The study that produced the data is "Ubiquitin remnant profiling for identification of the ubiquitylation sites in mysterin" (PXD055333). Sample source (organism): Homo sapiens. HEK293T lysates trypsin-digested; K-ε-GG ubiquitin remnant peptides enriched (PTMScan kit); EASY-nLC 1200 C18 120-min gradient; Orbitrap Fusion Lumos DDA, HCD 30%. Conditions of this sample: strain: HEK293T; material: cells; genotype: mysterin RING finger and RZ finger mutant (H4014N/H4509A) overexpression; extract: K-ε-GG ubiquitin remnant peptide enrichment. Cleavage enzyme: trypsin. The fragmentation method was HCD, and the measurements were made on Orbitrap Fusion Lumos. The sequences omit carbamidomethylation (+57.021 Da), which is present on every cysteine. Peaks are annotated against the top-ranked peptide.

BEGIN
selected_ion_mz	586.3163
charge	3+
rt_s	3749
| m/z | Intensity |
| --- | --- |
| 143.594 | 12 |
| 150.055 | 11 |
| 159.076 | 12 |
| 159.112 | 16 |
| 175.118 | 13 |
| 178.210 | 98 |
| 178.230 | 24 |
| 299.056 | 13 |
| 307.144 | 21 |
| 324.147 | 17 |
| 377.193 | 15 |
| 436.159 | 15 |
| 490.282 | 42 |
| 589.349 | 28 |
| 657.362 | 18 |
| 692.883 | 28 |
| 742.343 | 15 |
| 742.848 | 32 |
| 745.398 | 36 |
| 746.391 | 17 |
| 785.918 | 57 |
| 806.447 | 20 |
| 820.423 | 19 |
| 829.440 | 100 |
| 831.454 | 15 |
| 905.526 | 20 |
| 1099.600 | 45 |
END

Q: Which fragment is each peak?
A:
| m/z | ion |
|---|---|
| 175.118 | y1 +R |
| 806.447 | y5 |
| 905.526 | y6 +V |
| 1099.600 | y8 +GH |
| 657.362 | y10++ +TI |
| 692.883 | y11++ +A |
| 785.918 | y13++ +GE |
| 829.440 | y14++ +S |
| 820.423 | y14-H2O++ |
| 159.112 | a2 |

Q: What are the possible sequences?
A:
* VSGEATIGHVEK(+114.04)FLR, probability 99%

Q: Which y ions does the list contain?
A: y1, y5, y6, y8, y10, y11, y13 and y14.

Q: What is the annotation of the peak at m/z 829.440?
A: m/z 829.440 corresponds to y14++, i.e. the last 14 residues (SGEATIGHVEKFLR), charge 2+.

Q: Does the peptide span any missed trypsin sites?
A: No missed cleavages.

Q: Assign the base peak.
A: m/z 829.440 represents y14++, namely the last 14 residues (SGEATIGHVEKFLR), charge 2+.